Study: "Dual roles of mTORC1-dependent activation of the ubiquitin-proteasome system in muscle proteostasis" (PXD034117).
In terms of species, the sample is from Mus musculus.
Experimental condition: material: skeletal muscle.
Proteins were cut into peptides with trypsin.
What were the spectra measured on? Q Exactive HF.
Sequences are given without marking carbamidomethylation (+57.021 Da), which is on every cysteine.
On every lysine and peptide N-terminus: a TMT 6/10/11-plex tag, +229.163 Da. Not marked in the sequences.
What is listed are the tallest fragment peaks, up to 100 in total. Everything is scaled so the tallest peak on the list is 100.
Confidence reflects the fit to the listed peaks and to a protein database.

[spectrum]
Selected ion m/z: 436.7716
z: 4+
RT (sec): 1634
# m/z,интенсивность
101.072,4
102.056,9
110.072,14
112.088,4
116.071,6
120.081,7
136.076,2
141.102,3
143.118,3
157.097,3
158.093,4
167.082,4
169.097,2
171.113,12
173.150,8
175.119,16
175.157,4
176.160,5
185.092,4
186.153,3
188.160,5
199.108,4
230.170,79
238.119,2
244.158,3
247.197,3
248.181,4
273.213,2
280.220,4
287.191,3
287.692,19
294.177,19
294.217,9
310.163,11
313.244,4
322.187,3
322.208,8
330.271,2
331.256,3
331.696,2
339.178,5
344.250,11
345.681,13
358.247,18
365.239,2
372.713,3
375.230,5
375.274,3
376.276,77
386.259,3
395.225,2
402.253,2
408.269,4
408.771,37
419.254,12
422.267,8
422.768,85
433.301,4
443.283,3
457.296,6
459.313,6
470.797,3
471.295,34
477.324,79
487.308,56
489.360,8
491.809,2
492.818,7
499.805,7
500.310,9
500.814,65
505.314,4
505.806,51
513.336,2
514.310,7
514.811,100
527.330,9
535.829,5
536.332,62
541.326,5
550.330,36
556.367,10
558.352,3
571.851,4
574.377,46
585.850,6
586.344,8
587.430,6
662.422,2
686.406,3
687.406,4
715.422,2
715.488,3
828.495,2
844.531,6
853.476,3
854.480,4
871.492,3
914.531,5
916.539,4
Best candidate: KQEPSAAPTK
Certainty: 99%
Other candidates: none close
Modifications: only the fixed ones
Chemical formula: C69[13C]12H137N16[15N]3O22
Theoretical neutral mass: 1743.0499 Da
Precursor mass error: +4.2 ppm
Intensity explained: 56%
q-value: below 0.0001
Protein: Protein phosphatase 1 regulatory subunit 12B (Ppp1r12b, Q8BG95)
Position in protein: 689-698
Ions assigned: 514.81: b5++ | 422.77: b3++ | 477.32: y2 | 230.17: cleaved tag | 376.28: y1 | 505.81: b5-H2O++ | 574.38: y3 | 550.33: b6++ | 471.30: b4++ | 287.69: y3++ | 358.25: b2++ | 171.11: internal-PT-CO | 556.37: y3-H2O | 294.22: b1++ | 102.06: imm E | 459.31: y2-H2O | 585.85: b7++ | 587.43: b1 | 844.53: b3 | 541.33: b6-H2O++ | 199.11: internal-PT | 167.08: internal-PS-H2O | 185.09: internal-PS | 101.07: imm Q | 157.10: internal-PS-CO | 141.10: internal-AP-CO | 715.49: b2 | 169.10: internal-AP